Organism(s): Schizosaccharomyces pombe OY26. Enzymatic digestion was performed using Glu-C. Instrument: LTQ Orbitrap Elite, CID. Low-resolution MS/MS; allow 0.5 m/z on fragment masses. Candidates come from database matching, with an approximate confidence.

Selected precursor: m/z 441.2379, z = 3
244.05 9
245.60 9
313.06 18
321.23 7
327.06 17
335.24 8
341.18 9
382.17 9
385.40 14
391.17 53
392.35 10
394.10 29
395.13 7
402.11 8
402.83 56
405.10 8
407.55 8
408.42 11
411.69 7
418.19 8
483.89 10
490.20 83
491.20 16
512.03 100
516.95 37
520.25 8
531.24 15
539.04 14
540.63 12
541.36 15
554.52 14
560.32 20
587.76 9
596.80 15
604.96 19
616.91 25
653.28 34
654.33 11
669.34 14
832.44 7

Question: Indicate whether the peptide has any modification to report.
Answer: No, nothing to report.

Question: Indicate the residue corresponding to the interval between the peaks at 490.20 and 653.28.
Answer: The residue matching the gap of 163.08 is tyrosine (Y), residue mass 163.06.

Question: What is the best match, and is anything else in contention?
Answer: IKAIDQYVDKE [near certain]

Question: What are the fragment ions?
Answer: 490.20 [y4] | 391.17 [y3] | 653.28 [y5] | 604.96 [y10^2] | 313.06 [b3] | 327.06 [y5^2] | 491.20 [y4+i] | 541.36 [b5] | 669.34 [b6] | 540.63 [y9^2] | 654.33 [y5+i] | 392.35 [y3+i] | 245.60 [y4^2] | 587.76 [b10^2] | 382.17 [y6-H2O^2] | 335.24 [b6^2] | 407.55 [b7-H2O^2] | 832.44 [b7]

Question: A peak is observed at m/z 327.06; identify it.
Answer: Ion y5^2 is the peak at m/z 327.06: the last 5 residues (YVDKE), charge 2+.

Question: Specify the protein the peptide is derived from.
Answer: BAG family molecular chaperone regulator 1A (bag101, O60125), residues 110 to 120.